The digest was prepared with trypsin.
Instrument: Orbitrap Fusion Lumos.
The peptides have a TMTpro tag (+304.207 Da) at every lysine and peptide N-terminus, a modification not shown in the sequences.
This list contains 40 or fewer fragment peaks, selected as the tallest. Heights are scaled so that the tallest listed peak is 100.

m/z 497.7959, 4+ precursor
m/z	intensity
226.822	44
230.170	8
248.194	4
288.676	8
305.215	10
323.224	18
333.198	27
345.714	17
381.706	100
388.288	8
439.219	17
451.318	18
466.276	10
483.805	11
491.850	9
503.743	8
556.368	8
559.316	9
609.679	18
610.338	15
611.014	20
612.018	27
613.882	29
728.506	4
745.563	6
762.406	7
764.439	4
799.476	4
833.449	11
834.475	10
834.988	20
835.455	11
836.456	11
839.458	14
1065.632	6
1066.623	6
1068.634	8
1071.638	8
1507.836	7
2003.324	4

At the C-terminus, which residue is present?
Lysine, K.

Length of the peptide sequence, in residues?
Number of residues: 9.

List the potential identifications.
RDAN(deam)DEVKK (prob. 0.99)

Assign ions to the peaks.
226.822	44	?
230.170	8	?
248.194	4	?
288.676	8	b2++
305.215	10	intact tag
323.224	18	?
333.198	27	?
345.714	17	?
381.706	100	b4++
388.288	8	?
439.219	17	b5++
451.318	18	y1
466.276	10	?
483.805	11	?
491.850	9	y3++
503.743	8	b6++
556.368	8	y4++
559.316	9	b2-NH3
609.679	18	?
610.338	15	?
611.014	20	?
612.018	27	?
613.882	29	y5++
728.506	4	?
745.563	6	?
762.406	7	b4
764.439	4	y8++
799.476	4	?
833.449	11	?
834.475	10	?
834.988	20	?
835.455	11	?
836.456	11	?
839.458	14	?
1065.632	6	?
1066.623	6	?
1068.634	8	?
1071.638	8	?
1507.836	7	?
2003.324	4	?